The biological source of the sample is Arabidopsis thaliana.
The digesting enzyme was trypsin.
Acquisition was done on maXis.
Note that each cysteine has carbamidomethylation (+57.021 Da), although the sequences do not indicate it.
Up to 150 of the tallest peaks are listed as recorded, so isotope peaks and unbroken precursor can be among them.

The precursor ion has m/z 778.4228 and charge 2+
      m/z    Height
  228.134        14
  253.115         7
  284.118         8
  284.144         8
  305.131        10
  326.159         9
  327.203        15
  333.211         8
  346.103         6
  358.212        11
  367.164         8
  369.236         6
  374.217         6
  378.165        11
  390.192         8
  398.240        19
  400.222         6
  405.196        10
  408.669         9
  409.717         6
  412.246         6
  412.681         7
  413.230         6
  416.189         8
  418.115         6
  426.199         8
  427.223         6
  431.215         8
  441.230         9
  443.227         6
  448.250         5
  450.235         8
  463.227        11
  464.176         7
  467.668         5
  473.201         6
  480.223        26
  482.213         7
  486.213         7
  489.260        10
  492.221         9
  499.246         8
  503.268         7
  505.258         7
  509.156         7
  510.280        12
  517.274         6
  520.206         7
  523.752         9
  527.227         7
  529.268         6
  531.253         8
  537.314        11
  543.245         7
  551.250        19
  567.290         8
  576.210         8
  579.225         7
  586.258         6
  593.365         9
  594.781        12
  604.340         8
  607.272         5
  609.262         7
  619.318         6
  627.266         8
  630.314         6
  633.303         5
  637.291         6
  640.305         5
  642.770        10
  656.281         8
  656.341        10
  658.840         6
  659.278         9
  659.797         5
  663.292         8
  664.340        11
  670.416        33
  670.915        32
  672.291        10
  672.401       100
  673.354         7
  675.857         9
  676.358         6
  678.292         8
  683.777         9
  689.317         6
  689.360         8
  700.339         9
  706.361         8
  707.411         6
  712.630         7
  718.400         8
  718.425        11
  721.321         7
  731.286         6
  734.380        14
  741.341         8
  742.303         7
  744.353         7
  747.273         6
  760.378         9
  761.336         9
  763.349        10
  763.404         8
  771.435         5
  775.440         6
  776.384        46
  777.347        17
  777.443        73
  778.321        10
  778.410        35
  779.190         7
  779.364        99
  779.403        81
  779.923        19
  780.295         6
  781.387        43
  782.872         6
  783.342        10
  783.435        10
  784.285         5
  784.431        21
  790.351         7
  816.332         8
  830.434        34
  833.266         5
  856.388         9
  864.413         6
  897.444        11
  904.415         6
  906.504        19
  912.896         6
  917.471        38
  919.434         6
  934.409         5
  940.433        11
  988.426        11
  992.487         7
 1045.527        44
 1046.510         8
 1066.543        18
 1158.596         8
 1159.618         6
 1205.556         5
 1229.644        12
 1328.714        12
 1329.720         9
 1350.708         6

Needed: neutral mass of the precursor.
1554.831 Da, where the mass equals 2 times (m/z − 1.00728).

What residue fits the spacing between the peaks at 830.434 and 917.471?
The peaks are 87.037 apart, matching serine (S) with residue mass 87.032.

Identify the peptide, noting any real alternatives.
VQVAIQSPEGITSAR
Certainty: 99%

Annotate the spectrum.
ion	m/z
y10	1045.527
y9	917.471
y8	830.434
b4	398.240
b3	327.203
b2	228.134
y13	1328.714
y12	1229.644
y13-NH3++	656.341
y13 M+1	1329.720
y11	1158.596
y6	604.340
y9-H2O++	450.235